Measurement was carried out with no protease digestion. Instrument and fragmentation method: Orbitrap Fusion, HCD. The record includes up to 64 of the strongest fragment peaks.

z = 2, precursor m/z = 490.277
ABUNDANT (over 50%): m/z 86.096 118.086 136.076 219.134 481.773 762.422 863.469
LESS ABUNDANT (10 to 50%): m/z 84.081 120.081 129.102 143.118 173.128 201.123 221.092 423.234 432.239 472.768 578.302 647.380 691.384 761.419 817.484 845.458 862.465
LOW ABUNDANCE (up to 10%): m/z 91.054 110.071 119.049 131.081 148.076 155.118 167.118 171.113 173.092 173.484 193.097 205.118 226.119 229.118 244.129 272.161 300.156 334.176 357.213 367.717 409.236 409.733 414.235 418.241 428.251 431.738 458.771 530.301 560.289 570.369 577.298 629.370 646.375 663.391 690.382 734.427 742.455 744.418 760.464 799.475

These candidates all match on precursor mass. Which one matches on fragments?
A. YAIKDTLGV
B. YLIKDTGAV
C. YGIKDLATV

Option C.

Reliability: 99%
Interpreted peaks: 118.086 y1 +V, 219.134 y2 +T, 646.375 y6, 221.092 b2 +YG, 334.176 b3 +I, 577.298 b5 +KD, 690.382 b6 +L, 761.419 b7 +A, 862.465 b8 +T, 431.738 b8^2, 201.123 y2-H2O, 272.161 y3-H2O, 193.097 a2, 300.156 int(DLA), 357.213 int(IKD), 414.235 int(GIKD), 428.251 int(KDLA), 84.081 K-NH3 immonium, 86.096 L/I immonium, 136.076 Y immonium